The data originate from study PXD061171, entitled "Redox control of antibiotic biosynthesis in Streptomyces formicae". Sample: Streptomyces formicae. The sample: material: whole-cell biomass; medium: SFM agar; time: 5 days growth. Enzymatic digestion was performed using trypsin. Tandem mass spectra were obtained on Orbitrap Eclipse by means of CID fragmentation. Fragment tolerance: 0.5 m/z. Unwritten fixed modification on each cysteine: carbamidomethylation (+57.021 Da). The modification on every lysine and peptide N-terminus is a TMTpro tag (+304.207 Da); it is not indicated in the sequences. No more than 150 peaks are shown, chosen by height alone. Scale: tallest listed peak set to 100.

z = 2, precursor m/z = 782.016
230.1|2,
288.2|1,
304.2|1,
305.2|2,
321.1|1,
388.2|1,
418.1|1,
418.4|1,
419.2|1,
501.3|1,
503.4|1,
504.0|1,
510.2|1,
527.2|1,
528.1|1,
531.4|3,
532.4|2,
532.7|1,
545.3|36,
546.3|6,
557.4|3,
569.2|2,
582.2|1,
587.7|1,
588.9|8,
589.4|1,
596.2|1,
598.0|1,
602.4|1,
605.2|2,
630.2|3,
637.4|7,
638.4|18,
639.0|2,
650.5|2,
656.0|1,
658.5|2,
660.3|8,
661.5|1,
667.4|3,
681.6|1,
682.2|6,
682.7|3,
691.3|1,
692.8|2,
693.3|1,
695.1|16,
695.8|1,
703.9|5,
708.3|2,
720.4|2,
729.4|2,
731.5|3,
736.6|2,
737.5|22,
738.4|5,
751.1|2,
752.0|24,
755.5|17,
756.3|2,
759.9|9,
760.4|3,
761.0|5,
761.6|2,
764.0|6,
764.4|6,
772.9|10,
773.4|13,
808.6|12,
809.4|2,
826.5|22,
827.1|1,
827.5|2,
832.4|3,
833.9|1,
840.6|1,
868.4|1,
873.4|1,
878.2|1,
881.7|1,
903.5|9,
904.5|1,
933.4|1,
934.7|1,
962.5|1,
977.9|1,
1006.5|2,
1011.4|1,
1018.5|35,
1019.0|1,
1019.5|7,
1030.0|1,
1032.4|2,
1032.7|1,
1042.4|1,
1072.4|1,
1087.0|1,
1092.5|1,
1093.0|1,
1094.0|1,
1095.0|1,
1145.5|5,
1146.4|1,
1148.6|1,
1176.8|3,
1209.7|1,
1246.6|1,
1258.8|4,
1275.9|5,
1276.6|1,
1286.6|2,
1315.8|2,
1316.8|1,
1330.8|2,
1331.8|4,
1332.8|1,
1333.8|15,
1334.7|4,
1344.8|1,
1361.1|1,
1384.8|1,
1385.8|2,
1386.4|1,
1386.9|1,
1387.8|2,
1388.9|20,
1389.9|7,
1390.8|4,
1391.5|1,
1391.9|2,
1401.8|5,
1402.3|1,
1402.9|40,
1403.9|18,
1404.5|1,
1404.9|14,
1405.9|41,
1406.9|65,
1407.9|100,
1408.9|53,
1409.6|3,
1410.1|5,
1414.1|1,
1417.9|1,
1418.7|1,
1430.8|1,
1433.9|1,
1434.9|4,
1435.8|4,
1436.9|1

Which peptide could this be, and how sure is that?
KAPTGLVLR 0.99

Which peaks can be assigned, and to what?
737.5 b1 | 826.5 y8 | 1388.9 b8 | 638.4 b7++ | 755.5 y7 | 695.1 b8++ | 808.6 b2 | 772.9 parent-H2O++ | 1389.9 b8 13C | 738.4 b1 13C | 1275.9 b7 | 1258.8 b7-NH3 | 557.4 y5 | 1176.8 b6 | 756.3 y7 13C | 1006.5 b4

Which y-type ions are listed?
y5, y7 and y8.

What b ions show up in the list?
b1, b2, b4, b6, b7 and b8.